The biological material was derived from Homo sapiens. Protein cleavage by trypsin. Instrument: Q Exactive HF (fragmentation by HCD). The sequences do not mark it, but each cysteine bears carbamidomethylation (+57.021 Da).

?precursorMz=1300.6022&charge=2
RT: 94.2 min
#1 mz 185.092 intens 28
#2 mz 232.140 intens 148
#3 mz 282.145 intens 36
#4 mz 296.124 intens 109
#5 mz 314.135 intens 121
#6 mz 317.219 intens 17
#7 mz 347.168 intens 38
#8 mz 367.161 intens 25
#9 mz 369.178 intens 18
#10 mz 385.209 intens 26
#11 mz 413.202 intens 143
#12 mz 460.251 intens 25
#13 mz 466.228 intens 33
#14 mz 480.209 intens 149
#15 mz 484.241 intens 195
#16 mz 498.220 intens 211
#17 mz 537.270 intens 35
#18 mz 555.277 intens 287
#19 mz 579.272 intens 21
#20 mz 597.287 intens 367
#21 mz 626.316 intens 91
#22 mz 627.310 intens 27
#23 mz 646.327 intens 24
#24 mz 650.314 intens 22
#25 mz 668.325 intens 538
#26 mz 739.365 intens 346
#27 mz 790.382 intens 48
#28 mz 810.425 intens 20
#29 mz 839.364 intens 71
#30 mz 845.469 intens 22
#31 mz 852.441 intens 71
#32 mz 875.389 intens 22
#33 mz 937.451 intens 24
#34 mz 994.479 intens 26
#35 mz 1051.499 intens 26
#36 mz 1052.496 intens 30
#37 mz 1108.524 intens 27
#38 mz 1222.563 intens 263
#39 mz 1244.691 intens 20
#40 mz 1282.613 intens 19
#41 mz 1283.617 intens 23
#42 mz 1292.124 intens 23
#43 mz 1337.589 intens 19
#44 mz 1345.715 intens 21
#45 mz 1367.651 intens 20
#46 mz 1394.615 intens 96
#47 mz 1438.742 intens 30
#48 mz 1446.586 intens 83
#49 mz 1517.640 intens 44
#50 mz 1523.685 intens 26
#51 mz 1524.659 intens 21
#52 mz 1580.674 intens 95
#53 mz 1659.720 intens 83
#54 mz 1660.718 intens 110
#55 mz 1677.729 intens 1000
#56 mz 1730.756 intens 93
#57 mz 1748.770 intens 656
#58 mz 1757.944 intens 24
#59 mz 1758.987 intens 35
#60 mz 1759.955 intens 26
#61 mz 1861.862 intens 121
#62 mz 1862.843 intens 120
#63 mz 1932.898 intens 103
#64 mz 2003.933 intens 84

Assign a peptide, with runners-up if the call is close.
- (+42.01)-AAPSEVAAIAPGEGDGGGGGFGSWLDGR (0.99)

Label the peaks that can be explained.
y2+ (232.140); y3+ (347.168); y4+ (460.251); y5+ (646.327); y7+ (790.382); y8+ (937.451); y9+ (994.479); y10+ (1051.499); y11+ (1108.524); y13+ (1222.563); y14+ (1337.589); y15+ (1394.615); y17+ (1580.674); y18+ (1677.729); y18++ (839.364); y19+ (1748.770); y20+ (1861.862); y21+ (1932.898); y22+ (2003.933); b2+ (185.092); b3+ (282.145); b4+ (369.178); b5+ (498.220); b6+ (597.287); b7+ (668.325); b8+ (739.365); b9+ (852.441); y18-H2O+ (1659.720); y18-NH3+ (1660.718); y19-H2O+ (1730.756); b5-H2O+ (480.209); b6-H2O+ (579.272); b7-H2O+ (650.314); int. PSE-H2O (296.124); int. PSE (314.135); int. PSEV (413.202); int. PSEVA (484.241); int. PSEVAA (555.277); y10+ isotope (1052.496)

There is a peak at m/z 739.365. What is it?
Identity of m/z 739.365: b8+ - the first 8 residues (AAPSEVAA), charge 1+.

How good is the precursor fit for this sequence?
We calculate m/z 1300.6042, so the error is -1.6 ppm.